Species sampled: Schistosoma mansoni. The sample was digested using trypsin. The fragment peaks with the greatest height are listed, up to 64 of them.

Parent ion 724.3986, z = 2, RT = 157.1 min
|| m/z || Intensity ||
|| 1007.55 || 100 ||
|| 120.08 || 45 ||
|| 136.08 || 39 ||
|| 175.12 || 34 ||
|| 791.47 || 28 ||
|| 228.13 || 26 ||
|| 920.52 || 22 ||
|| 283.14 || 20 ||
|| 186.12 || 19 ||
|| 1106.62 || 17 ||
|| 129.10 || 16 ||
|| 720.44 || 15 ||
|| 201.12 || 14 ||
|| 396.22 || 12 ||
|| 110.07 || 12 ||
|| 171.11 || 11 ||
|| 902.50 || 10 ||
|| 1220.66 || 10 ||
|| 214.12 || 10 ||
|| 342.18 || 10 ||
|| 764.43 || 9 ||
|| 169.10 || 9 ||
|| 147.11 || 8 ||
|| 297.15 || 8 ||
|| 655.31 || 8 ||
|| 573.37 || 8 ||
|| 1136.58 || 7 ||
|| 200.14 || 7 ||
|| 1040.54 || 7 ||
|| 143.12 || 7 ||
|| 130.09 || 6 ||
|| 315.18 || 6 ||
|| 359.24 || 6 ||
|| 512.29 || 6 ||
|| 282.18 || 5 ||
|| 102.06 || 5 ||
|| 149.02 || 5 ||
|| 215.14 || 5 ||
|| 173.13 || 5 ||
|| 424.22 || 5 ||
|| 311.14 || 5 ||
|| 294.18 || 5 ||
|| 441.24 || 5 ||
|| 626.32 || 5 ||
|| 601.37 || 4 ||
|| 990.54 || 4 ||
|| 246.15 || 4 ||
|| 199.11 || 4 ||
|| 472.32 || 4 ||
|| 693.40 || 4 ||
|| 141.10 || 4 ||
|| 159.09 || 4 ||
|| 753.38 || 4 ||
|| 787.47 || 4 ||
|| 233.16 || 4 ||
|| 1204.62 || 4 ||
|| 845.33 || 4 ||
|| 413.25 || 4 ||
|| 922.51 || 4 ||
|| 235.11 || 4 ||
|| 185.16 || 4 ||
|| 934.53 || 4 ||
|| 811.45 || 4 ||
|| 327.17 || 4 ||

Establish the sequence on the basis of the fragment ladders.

The 2+ precursor at m/z 724.3986 corresponds to a neutral mass of 1446.783 Da.

Stepping through the y ions from the C-terminus, beginning from water plus a proton (19.018):
y1 175.12: +156.10 = R
y2 246.15: +71.03 = A
y3 359.24: +113.09 = L/I
y4 472.32: +113.08 = L/I
y5 573.37: +101.05 = T
y6 720.44: +147.07 = F
y7 791.47: +71.03 = A
y8 920.52: +129.05 = E
y9 1007.55: +87.03 = S
y10 1106.62: +99.07 = V
y11 1220.66: +114.04 = N
From the final y ion to the full peptide (MH+): 227.13 = tentatively A + R, or L/I + N, or Q + V, order unknown

Take a proton (1.007) as the start and read the b series from the N-terminus:
b? 228.13: +227.12 = tentatively A + R, or L/I + N, or Q + V, order unknown
b? 342.18: +114.05 = N
b? 441.24: +99.06 = V

Putting the steps together: <227.12>NVSEAFTLLAR. This is not a full sequence. Mass does not tell L from I, so L stands for either.

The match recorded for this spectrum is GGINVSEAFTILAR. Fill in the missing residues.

GGI weighs 227.127, for the gap of 227.12.
Calculated mass 1446.783 Da; observed 1446.783 Da.

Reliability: very strong
Matched peaks:
y9 1007.55
Imm-F 120.08
y1 175.12
y7 791.47
b3 228.13
y8 920.52
NV-CO internal 186.12
y10 1106.62
y6 720.44
GI internal 171.11
y8-H2O 902.50
y11 1220.66
NV internal 214.12
b4 342.18
y5 573.37
a3 200.14
GI-CO internal 143.12
y3 359.24
Imm-E 102.06
TI internal 215.14
b5-NH3 424.22
b5 441.24
y2 246.15
y4 472.32
a5 413.25